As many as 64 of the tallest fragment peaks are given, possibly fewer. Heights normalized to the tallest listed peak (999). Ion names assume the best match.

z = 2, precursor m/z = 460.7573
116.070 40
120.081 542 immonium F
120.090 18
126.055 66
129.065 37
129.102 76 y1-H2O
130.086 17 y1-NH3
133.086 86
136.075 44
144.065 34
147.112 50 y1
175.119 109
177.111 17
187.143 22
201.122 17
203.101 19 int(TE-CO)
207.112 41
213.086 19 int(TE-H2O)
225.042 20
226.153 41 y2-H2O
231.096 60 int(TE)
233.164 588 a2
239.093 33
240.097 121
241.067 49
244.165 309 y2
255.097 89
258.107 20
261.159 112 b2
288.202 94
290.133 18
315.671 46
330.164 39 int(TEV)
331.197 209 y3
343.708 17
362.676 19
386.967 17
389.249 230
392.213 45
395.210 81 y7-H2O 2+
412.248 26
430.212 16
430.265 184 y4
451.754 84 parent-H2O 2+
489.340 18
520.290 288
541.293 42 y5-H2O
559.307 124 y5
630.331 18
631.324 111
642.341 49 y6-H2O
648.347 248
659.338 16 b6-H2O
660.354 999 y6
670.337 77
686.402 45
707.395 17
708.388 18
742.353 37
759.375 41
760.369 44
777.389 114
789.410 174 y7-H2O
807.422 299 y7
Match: LFTEVSPK, 99%
Modifications: none; Monoisotopic mass: 919.5015 Da; Precursor mass error: -1.6 ppm; Matched intensity: 63%; Bonds covered: 7 of 7; Observed mass: 919.500 Da; Residues whose order the peaks leave open: none

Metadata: Origin (species): Homo sapiens. Fragmented by HCD.